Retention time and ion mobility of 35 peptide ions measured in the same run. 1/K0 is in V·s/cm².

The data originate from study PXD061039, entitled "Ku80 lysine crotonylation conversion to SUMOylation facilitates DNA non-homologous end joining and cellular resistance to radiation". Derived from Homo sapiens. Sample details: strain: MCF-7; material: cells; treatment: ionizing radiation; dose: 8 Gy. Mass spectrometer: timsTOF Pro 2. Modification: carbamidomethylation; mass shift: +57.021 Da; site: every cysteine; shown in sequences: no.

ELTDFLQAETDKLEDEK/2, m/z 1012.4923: 60.0 min, 1/K0 1.204
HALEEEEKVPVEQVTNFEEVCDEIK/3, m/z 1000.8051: 51.8 min, 1/K0 1.032
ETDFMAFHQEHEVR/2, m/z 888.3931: 20.1 min, 1/K0 1.148
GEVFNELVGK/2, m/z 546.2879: 33.4 min, 1/K0 0.871
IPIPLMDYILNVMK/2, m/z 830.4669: 88.6 min, 1/K0 1.145
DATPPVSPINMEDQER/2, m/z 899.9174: 36.4 min, 1/K0 1.089
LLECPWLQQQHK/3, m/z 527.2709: 31.5 min, 1/K0 0.835
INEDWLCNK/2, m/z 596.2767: 27.2 min, 1/K0 0.893
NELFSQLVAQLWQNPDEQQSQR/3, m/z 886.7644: 82.5 min, 1/K0 0.970
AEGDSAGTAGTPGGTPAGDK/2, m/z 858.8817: 6.4 min, 1/K0 1.048
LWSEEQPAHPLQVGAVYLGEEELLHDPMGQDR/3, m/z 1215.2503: 71.9 min, 1/K0 1.345
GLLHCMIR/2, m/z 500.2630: 17.8 min, 1/K0 0.875
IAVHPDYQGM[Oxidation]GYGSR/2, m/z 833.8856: 12.7 min, 1/K0 1.072
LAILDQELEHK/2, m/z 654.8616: 32.3 min, 1/K0 0.979
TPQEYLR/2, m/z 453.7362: 9.4 min, 1/K0 0.825
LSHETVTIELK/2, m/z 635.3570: 20.8 min, 1/K0 0.975
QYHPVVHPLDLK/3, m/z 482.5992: 18.9 min, 1/K0 0.827
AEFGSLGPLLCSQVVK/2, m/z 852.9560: 62.9 min, 1/K0 1.110
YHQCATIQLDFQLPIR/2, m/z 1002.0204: 63.1 min, 1/K0 1.184
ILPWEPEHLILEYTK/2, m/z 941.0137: 71.7 min, 1/K0 1.174
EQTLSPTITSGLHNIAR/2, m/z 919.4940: 36.4 min, 1/K0 1.170
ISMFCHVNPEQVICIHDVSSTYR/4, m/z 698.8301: 54.2 min, 1/K0 0.954
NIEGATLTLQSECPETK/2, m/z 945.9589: 33.5 min, 1/K0 1.159
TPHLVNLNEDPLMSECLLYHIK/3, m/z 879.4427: 65.6 min, 1/K0 1.005
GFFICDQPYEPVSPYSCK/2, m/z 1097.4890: 57.6 min, 1/K0 1.206
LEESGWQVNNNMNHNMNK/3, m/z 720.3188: 18.9 min, 1/K0 0.903
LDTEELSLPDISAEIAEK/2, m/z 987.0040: 71.1 min, 1/K0 1.202
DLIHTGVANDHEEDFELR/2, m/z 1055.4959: 38.8 min, 1/K0 1.233
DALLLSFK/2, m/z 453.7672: 52.6 min, 1/K0 0.807
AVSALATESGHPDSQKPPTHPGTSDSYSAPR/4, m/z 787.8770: 13.0 min, 1/K0 0.964
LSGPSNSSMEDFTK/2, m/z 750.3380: 24.7 min, 1/K0 1.007
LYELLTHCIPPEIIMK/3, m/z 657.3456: 67.1 min, 1/K0 0.864
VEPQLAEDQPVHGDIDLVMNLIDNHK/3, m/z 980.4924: 75.6 min, 1/K0 1.165
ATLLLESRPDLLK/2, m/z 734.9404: 44.7 min, 1/K0 1.070
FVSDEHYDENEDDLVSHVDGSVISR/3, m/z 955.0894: 43.0 min, 1/K0 1.028